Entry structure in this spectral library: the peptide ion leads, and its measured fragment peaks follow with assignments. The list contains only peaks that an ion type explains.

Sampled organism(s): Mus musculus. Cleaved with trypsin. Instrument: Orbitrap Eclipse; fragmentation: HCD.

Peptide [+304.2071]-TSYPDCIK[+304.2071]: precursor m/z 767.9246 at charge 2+
* m/z: 451.32; Int: 100 (y_1)
* m/z: 879.49; Int: 73 (y_5)
* m/z: 628.36; Int: 52 (a_3)
* m/z: 493.29; Int: 50 (b_2)
* m/z: 305.21; Int: 49 (cleaved tag)
* m/z: 656.36; Int: 46 (b_3)
* m/z: 406.26; Int: 43 (b_1)
* m/z: 667.41; Int: 42 (y_3)
* m/z: 136.08; Int: 23 (imm(Y))
* m/z: 868.43; Int: 21 (b_5)
* m/z: 638.35; Int: 20 (b_3-H2O)
* m/z: 564.40; Int: 19 (y_2)
* m/z: 475.28; Int: 18 (b_2-H2O)
* m/z: 971.45; Int: 17 (b_6)
* m/z: 1129.59; Int: 16 (y_7)
* m/z: 316.10; Int: 13 (internal PDC)
* m/z: 1042.55; Int: 12 (y_6)
* m/z: 1056.53; Int: 10 (a_7)
* m/z: 1084.53; Int: 10 (b_7)
* m/z: 943.45; Int: 8 (a_6)
* m/z: 378.27; Int: 8 (a_1)
* m/z: 213.09; Int: 7 (internal PD)
ID confidence: 0.99

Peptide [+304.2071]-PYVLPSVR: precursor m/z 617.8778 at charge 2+
* m/z: 664.40; Int: 100 (b_3)
* m/z: 175.12; Int: 80 (y_1)
* m/z: 777.48; Int: 70 (b_4)
* m/z: 441.25; Int: 57 (y_4-NH3)
* m/z: 565.33; Int: 51 (b_2)
* m/z: 458.27; Int: 48 (y_4)
* m/z: 305.21; Int: 43 (cleaved tag)
* m/z: 136.08; Int: 40 (imm(Y))
* m/z: 571.36; Int: 28 (y_5)
* m/z: 636.40; Int: 23 (a_3)
* m/z: 670.42; Int: 22 (y_6)
* m/z: 554.33; Int: 16 (y_5-NH3)
* m/z: 537.34; Int: 16 (a_2)
* m/z: 833.49; Int: 15 (y_7)
* m/z: 266.15; Int: 11 (internal PSV-H2O)
* m/z: 158.09; Int: 11 (y_1-NH3)
* m/z: 257.16; Int: 11 (y_2-NH3)
* m/z: 274.19; Int: 10 (y_2)
* m/z: 961.57; Int: 10 (b_6)
* m/z: 284.16; Int: 8 (internal PSV)
ID confidence: 0.99

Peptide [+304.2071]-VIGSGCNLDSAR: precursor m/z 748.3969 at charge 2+
* m/z: 333.19; Int: 100 (y_3)
* m/z: 404.28; Int: 77 (b_1)
* m/z: 175.12; Int: 48 (y_1)
* m/z: 305.21; Int: 48 (cleaved tag)
* m/z: 376.29; Int: 42 (a_1)
* m/z: 517.37; Int: 30 (b_2)
* m/z: 1092.51; Int: 28 (y_11)
* m/z: 979.43; Int: 22 (y_10)
* m/z: 158.09; Int: 13 (y_1-NH3)
* m/z: 935.49; Int: 12 (b_7)
* m/z: 246.16; Int: 8 (y_2)
* m/z: 661.42; Int: 8 (b_4)
* m/z: 448.21; Int: 8 (y_4)
* m/z: 574.39; Int: 7 (b_3)
* m/z: 316.16; Int: 7 (y_3-NH3)
* m/z: 431.19; Int: 6 (y_4-NH3)
* m/z: 658.32; Int: 6 (y_6-NH3)
* m/z: 835.37; Int: 5 (y_8)
* m/z: 922.40; Int: 5 (y_9)
* m/z: 1163.60; Int: 5 (b_9)
* m/z: 229.13; Int: 5 (y_2-NH3)
* m/z: 561.30; Int: 5 (y_5)
* m/z: 821.45; Int: 5 (b_6)
* m/z: 228.13; Int: 5 (internal NL)
* m/z: 718.44; Int: 5 (b_5)
* m/z: 675.34; Int: 5 (y_6)
* m/z: 778.35; Int: 4 (y_7)
ID confidence: 0.99